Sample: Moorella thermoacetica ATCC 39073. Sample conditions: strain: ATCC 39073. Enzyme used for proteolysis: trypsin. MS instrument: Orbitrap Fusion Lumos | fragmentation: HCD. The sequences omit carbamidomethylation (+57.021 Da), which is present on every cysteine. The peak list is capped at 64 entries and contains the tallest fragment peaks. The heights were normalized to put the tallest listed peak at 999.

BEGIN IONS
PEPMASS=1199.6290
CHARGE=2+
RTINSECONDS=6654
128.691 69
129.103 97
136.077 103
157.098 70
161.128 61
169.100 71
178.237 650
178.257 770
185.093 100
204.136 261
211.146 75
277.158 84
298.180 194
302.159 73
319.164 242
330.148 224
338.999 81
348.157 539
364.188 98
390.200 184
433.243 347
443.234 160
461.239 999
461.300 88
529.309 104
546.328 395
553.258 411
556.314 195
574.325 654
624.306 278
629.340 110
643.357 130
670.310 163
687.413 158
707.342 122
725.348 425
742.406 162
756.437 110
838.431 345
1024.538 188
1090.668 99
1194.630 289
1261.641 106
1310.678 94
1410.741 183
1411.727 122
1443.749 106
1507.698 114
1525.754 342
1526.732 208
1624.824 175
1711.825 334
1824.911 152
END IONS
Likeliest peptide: IPSYLLSVDTDGLSVLTAYADGK
Assignment confidence: 0.99
Not ruled out: nothing close
Chemical formula: C108H172N24O37
Error: +5.0 ppm
Intensity explained: 71%
Bonds covered: 18 of 22
Neutral mass: 2397.243 Da
Order not fixed by the main ion series: I1-P2, T10-D11, S14-V15, G22-K23
Assignments: {"y2": 204.14, "y3": 319.16, "y4": 390.20, "y5": 553.26, "y6": 624.31, "y7": 725.35, "y8": 838.43, "y10": 1024.54, "y12": 1194.63, "y14": 1410.74, "y15": 1525.75, "y16": 1624.82, "y17": 1711.83, "y18": 1824.91, "b2": 211.15, "b3": 298.18, "b4": 461.24, "b5": 574.33, "b6": 687.41, "b12": 1261.64, "y1-18": 129.10, "y7-18": 707.34, "y15-18": 1507.70, "b4-18": 443.23, "b5-18": 556.31, "b7-18": 756.44, "b14-18": 1443.75, "a5": 546.33, "internal-PS-28": 157.10, "internal-PS": 185.09, "internal-YL": 277.16, "internal-PSY-18": 330.15, "internal-PSY": 348.16, "internal-SYL": 364.19, "immonium Y": 136.08}